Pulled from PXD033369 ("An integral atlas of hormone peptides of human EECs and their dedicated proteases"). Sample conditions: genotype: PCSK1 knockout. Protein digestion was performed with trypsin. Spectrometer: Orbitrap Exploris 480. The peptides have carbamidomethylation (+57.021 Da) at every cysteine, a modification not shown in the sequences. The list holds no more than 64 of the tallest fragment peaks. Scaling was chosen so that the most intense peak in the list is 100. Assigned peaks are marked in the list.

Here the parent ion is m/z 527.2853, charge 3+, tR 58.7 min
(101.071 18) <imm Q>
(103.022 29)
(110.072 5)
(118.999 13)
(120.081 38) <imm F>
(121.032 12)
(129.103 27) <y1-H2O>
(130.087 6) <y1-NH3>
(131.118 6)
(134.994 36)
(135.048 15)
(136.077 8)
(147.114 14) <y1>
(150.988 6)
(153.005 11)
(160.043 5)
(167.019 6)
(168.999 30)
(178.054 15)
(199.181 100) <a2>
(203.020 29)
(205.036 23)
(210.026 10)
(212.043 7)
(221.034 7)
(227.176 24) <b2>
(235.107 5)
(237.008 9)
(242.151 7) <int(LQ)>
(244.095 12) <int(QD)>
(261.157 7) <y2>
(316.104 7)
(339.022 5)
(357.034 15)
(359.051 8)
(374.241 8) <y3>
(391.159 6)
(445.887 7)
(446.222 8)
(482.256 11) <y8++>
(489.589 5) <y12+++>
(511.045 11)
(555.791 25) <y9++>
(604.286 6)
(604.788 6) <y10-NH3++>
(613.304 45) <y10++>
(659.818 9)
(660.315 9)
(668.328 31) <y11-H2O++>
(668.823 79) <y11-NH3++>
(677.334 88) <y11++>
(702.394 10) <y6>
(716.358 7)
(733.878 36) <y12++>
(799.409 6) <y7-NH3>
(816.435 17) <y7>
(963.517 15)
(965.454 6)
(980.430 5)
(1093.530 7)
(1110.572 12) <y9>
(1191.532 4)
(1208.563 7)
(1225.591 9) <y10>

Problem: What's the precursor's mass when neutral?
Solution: The m/z less the proton mass (1.00728), all multiplied by 3, is 1578.834 Da.

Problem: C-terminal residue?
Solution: Lysine [K].

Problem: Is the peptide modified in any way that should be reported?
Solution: No, nothing to report.

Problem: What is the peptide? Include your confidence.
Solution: LLQDFFNGRDLNK
Estimated confidence: very high, 99%